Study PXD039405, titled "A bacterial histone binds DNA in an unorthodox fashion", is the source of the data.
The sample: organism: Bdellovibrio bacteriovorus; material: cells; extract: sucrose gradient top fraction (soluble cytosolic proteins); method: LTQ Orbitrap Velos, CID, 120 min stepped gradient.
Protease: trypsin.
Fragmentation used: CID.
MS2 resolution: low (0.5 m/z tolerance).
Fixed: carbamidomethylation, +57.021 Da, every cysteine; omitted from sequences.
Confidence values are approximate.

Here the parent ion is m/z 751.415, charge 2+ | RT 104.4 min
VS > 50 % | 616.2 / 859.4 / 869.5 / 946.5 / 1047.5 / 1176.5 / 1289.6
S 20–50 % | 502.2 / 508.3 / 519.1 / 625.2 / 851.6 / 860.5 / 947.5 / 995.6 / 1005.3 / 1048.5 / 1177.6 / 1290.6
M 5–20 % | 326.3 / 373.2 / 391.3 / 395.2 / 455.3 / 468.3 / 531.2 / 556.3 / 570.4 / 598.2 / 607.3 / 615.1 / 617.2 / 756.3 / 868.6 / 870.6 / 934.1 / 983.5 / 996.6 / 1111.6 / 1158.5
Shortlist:
- VIIETSLLNQEDK (prob. 99%)
Modifications: none
Calculated monoisotopic mass: 1500.8035 Da
Share of listed intensity explained: 78%
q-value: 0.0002
From protein: Deoxyribose-phosphate aldolase (deoC, Q6MGR8)
Location: 123-135
Taxon: Bdellovibrio bacteriovorus
Neutral mass: 1500.815 Da
Residues whose order the peaks leave open: V1-I2, E11-K13
Explained peaks: y3 +EDK at 391.3, y4 +Q at 519.1, y7 +LLN at 859.4, y8 +S at 946.5, y9 +T at 1047.5, y10 +E at 1176.5, y11 +I at 1289.6, b3 +VII at 326.3, b4 +E at 455.3, b5 +T at 556.3, b7 +SL at 756.3, b8 +L at 869.5, b9 +N at 983.5, b10 +Q at 1111.6, y3-H2O at 373.2, y4-NH3 at 502.2, y5-NH3 at 616.2, y10-H2O at 1158.5, b8-H2O at 851.6, y5-NH3 iso1 at 617.2, y7 iso1 at 860.5, b8 iso1 at 870.6, y8 iso1 at 947.5, y9 iso1 at 1048.5, y10 iso1 at 1177.6, y11 iso1 at 1290.6